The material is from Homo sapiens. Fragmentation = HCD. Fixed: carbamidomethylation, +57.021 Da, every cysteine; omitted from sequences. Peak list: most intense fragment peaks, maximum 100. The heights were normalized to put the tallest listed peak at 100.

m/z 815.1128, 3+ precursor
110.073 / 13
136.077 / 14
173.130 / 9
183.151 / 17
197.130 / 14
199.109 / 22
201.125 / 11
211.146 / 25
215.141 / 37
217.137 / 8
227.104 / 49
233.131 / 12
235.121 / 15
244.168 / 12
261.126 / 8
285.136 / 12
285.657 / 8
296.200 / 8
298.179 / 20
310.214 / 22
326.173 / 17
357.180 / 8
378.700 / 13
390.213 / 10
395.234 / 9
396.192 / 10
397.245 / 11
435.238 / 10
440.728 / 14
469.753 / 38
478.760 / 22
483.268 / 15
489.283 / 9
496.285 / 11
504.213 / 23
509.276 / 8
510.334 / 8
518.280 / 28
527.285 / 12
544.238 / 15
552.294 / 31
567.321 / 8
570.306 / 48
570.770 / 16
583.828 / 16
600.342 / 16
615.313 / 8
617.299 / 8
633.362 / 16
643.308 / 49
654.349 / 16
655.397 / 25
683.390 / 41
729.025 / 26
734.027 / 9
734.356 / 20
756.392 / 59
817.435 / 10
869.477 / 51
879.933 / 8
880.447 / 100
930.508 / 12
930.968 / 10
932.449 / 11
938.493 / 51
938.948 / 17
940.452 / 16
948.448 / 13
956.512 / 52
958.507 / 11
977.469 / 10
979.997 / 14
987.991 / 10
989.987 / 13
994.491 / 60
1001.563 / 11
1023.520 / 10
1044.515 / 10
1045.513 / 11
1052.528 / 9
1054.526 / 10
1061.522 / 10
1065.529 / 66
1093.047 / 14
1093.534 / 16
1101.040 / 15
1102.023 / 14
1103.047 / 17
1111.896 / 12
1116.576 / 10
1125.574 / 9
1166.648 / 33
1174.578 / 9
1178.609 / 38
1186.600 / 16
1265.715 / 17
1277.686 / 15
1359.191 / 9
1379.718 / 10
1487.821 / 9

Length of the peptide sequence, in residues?
23 residues.

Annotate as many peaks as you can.
395.234 (y3); 496.285 (y4); 567.321 (y5); 654.349 (y6); 880.447 (y8); 440.728 (y8 2+); 994.491 (y9); 1065.529 (y10); 1178.609 (y11); 1277.686 (y12); 1487.821 (y14); 285.136 (b2); 544.238 (b5); 643.308 (b6); 756.392 (b7); 378.700 (b7 2+); 869.477 (b8); 435.238 (b8 2+); 956.512 (b9); 478.760 (b9 2+); 527.285 (b10 2+); 1166.648 (b11); 583.828 (b11 2+); 1265.715 (b12); 633.362 (b12 2+); 977.469 (y9-NH3); 938.493 (b9-H2O); 469.753 (b9-H2O 2+); 518.280 (b10-H2O 2+); 615.313 (a6); 173.130 (int. IS-CO); 183.151 (int. PL-CO); 199.109 (int. PE-CO); 201.125 (int. IS); 211.146 (int. PL); 227.104 (int. PE); 298.179 (int. ISP); 310.214 (int. PLV); 397.245 (int. SPLV); 110.073 (H immonium)

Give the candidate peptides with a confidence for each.
HFAGMVLISPLVLANPESATTFK (very strong)

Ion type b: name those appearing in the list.
b2, b5, b6, b7, b8, b9, b10, b11 and b12.

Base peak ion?
The peak at m/z 880.447 is the ion y8, which here means the last 8 residues (PESATTFK), charge 1+.